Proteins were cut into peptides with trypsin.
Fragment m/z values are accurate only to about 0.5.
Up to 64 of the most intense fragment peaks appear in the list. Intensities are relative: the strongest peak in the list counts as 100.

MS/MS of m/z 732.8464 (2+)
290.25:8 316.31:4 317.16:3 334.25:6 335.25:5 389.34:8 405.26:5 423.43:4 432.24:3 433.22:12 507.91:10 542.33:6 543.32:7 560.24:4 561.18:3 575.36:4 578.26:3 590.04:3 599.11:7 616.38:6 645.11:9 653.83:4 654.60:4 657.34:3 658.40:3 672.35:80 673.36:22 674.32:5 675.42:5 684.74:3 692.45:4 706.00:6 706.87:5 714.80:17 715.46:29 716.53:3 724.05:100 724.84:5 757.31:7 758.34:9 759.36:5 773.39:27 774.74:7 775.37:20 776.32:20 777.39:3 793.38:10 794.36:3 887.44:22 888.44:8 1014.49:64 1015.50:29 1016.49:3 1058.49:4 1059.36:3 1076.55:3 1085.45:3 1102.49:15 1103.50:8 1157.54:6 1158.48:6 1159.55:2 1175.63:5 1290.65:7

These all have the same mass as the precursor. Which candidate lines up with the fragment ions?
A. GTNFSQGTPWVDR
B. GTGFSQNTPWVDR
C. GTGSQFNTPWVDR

Pick B, GTGFSQNTPWVDR. Series b and y, matched ions: 11 for A, 16 for B and 13 for C.

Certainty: confident
Ions assigned: {"y2": 290.25, "y3": 389.34, "y4": 575.36, "y5": 672.35, "y6": 773.39, "y7": 887.44, "y8": 1015.50, "y9": 1102.49, "y11(2+)": 653.83, "b6": 578.26, "b7": 692.45, "b8": 793.38, "b10": 1076.55, "b11": 1175.63, "b12": 1290.65, "y9-NH3": 1085.45, "b5-H2O": 432.24, "b5-NH3": 433.22, "b6-H2O": 560.24, "b8-H2O": 775.37, "b8-NH3": 776.32, "b10-H2O": 1058.49, "b11-H2O": 1157.54, "b11-NH3": 1158.48, "p-H2O(2+)": 724.05, "y5 M+1": 673.36, "b8-NH3 M+1": 777.39, "b8 M+1": 794.36, "y7 M+1": 888.44, "y8 M+1": 1016.49, "y9 M+1": 1103.50, "b11-NH3 M+1": 1159.55}